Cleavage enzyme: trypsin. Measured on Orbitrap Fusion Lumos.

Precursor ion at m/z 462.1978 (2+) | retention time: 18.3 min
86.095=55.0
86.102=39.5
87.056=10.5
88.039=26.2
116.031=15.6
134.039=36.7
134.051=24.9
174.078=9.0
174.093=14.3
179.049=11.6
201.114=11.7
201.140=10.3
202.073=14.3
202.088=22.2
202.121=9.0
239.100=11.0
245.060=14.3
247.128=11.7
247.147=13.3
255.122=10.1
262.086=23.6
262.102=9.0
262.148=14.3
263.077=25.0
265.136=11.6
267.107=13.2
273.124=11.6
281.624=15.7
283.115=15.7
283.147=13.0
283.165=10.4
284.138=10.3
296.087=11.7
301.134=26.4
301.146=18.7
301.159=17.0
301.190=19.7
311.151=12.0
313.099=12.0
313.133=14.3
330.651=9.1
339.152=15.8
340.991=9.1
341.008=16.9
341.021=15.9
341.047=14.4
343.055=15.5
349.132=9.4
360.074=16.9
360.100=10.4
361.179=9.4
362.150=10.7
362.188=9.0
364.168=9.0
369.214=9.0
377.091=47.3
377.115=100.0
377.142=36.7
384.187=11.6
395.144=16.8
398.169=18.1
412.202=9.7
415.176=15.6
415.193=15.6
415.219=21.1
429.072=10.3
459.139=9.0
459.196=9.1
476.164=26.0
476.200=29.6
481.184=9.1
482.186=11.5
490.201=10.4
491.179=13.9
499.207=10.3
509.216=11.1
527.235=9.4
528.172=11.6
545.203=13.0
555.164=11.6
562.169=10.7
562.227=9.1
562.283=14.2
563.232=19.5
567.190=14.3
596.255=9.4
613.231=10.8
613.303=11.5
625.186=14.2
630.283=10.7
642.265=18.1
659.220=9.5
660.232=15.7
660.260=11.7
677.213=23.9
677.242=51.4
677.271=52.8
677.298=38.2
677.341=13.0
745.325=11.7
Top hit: NSVNM(ox)DLD
P(correct): 0.99
Monoisotopic mass: 922.3702 Da
Matched intensity: 23%
Measured neutral mass: 922.381 Da
Order not shown by the fragments: N1-S2
Peak assignments:
86.095  immonium L/I
87.056  a1
88.039  immonium D
116.031  y1-H2O
134.039  y1
174.093  a2
202.088  b2
247.128  y2
283.147  b3-H2O
301.146  b3
362.150  y3
398.169  b4-NH3
415.193  b4
491.179  y4-H2O
545.203  b5-NH3
562.227  b5
659.220  b6-H2O
660.232  b6-NH3
677.242  b6
745.325  y7-CH4SO